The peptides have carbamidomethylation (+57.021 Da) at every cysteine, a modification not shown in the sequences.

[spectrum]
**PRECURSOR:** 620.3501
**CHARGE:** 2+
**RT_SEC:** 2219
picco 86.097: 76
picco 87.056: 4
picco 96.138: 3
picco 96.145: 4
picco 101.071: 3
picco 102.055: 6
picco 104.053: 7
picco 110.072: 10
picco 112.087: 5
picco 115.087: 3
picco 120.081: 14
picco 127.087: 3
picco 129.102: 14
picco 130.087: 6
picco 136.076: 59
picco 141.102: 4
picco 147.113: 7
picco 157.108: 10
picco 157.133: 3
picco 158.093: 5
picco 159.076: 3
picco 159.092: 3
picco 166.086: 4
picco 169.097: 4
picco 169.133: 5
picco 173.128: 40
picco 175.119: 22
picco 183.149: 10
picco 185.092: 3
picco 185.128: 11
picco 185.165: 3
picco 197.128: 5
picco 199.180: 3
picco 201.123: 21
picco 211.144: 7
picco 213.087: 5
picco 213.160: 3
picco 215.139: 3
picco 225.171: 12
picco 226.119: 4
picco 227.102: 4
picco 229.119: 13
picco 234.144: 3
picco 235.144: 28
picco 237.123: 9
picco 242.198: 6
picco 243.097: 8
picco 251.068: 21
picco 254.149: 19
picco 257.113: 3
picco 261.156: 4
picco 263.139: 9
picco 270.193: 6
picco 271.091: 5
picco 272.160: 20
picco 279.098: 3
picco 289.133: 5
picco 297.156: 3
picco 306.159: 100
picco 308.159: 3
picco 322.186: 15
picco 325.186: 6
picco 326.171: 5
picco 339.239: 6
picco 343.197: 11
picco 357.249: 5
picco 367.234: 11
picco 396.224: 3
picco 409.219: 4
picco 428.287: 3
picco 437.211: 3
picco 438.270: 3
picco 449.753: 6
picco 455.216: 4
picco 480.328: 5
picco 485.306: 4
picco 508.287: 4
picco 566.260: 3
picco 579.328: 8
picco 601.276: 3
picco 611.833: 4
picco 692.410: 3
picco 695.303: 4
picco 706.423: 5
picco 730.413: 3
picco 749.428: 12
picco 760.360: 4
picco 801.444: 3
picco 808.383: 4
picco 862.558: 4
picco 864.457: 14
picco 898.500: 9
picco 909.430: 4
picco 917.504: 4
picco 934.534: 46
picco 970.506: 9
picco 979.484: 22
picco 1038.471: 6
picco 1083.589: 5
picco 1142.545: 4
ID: RIPLPELDMR
Confidence: 98%
Runners-up: none
Share of listed intensity explained: 34% | Backbone bonds with an ion: 6 of 9 | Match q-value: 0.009 | Observed mass: 1238.686 Da | Residues the ladder does not order: P3-L4, P5-E6, L7-D8
Annotated peaks: 306.159: y2+ | 86.097: imm. L/I | 934.534: b8+ | 175.119: y1+ | 157.108: y1-H2O+ | 970.506: y8+ | 104.053: imm. M | 102.055: imm. E | 242.198: a2+ | 270.193: b2+ | 112.087: imm. R-NH3 | 706.423: b6+ | 480.328: b4+ | 158.093: y1-NH3+ | 1083.589: y9+ | 289.133: y2-NH3+ | 760.360: y6+ | 611.833: precursor-NH3++ | 455.216: internal-PELD | 917.504: b8-NH3+

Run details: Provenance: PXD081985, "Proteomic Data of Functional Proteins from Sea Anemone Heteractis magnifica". Recorded for this sample: organism: Heteractis magnifica; material: tentacle tissue. Proteins were digested with trypsin. Mass spectrometer Q Exactive, fragmentation HCD.